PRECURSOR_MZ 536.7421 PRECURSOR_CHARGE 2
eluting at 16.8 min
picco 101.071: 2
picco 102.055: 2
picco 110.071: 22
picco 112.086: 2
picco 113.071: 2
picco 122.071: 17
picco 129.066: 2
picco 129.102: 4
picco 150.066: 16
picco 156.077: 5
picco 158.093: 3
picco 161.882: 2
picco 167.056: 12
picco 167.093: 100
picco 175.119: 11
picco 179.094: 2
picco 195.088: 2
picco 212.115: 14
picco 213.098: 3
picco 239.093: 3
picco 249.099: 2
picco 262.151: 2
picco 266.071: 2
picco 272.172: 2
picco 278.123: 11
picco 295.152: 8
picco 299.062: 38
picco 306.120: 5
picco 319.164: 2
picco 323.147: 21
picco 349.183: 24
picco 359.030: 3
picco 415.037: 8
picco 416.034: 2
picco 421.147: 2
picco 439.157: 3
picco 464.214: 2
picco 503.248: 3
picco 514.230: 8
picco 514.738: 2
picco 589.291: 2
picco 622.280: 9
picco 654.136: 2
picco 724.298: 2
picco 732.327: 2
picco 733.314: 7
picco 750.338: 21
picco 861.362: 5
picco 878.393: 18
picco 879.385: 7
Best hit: H(+57.02)QQSADSSR
Probability: 55%
Also possible: (+57.02)-HQQSADSSR (35%)
Same sequence; the site is what is uncertain.
Source protein: Filaggrin (FLG, P20930) | Observed mass: 1071.470 Da
Peak annotations for the first candidate: 175.119 = y1 | 262.151 = y2 | 349.183 = y3 | 464.214 = y4 | 622.280 = y6 | 750.338 = y7 | 878.393 = y8 | 323.147 = b2 | 724.298 = b6 | 158.093 = y1-NH3 | 732.327 = y7-H2O | 733.314 = y7-NH3 | 306.120 = b2-NH3 | 167.093 = a1 | 295.152 = a2 | 101.071 = immonium Q | 110.071 = immonium H | 112.086 = immonium R-NH3

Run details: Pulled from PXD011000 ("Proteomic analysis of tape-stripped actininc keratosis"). Species: Homo sapiens. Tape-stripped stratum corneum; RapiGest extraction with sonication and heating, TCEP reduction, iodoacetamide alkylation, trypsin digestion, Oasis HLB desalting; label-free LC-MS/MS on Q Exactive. The proteins underwent trypsin digestion. The mass spectrometer used was Q Exactive, with HCD as the fragmentation method.